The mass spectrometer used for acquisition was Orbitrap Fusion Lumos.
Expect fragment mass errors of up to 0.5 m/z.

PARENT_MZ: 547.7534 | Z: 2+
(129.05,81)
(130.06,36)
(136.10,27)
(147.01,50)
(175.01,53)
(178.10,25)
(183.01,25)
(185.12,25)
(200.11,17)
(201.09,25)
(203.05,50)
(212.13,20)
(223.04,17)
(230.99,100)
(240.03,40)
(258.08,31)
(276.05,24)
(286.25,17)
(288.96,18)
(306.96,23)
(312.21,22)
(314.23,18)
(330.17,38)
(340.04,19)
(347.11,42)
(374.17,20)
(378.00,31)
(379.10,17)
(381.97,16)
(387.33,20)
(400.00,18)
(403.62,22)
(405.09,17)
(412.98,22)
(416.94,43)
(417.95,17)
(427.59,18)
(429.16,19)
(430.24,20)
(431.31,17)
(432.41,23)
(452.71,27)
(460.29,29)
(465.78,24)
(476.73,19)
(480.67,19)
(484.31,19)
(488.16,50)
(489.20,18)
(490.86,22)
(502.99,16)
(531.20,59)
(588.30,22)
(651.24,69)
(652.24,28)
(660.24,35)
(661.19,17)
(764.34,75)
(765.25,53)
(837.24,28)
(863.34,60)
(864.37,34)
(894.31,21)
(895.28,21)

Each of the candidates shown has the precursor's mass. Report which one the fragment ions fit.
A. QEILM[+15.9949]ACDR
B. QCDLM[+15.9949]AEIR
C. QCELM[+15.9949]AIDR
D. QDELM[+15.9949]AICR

B, QCDLM[+15.9949]AEIR.

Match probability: 0.98
Fragment ions:
m/z 175.01: y1
m/z 347.11: b3
m/z 416.94: y3
m/z 417.95: y3 13C
m/z 432.41: y7++
m/z 460.29: b4
m/z 488.16: y4
m/z 489.20: y4 13C
m/z 863.34: y7
m/z 864.37: y7 13C